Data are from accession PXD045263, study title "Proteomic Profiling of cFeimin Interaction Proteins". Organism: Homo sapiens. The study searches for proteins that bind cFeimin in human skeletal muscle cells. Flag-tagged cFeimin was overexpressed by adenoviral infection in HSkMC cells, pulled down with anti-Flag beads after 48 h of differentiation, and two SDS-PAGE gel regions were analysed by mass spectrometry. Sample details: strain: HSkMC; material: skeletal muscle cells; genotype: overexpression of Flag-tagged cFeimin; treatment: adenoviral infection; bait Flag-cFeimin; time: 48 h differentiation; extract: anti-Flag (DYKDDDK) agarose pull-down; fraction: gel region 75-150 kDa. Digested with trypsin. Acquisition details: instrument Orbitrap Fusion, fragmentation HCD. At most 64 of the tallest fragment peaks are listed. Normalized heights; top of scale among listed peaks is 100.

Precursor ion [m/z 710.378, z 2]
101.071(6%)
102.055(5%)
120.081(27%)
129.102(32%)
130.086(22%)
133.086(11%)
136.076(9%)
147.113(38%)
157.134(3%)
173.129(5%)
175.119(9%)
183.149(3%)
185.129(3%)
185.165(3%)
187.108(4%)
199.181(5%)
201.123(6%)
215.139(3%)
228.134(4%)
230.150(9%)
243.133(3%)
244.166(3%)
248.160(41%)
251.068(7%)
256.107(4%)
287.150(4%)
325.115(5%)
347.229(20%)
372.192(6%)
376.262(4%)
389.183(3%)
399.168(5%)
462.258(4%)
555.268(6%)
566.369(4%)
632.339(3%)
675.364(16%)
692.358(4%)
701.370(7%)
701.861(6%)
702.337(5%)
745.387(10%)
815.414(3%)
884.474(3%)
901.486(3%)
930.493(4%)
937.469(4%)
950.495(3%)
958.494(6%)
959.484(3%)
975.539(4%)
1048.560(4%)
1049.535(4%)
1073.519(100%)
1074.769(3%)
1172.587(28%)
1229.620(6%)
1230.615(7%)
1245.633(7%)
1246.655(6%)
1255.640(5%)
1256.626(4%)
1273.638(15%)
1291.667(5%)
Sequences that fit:
1) [Gln->pyro-Glu]-QFLFRPWDVTK 99%
Chemical formula: C70H98N16O16; Monoisotopic mass: 1418.7347 Da; Bond coverage: 7 of 10; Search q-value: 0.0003; Protein's organism: Homo sapiens
What each peak is:
m/z 101.071: imm. Q
m/z 120.081: imm. F
m/z 129.102: y1-18
m/z 130.086: y1-17
m/z 147.113: y1
m/z 173.129: VT-28 internal
m/z 201.123: VT internal
m/z 230.150: y2-18
m/z 248.160: y2
m/z 347.229: y3
m/z 372.192: b3
m/z 399.168: PWD internal
m/z 462.258: y4
m/z 555.268: RPWD internal
m/z 675.364: b5
m/z 701.370: prec-18(2+)
m/z 701.861: prec-17(2+)
m/z 745.387: y6
m/z 901.486: y7
m/z 930.493: a7
m/z 958.494: b7
m/z 1048.560: y8
m/z 1073.519: b8
m/z 1172.587: b9
m/z 1245.633: a10
m/z 1273.638: b10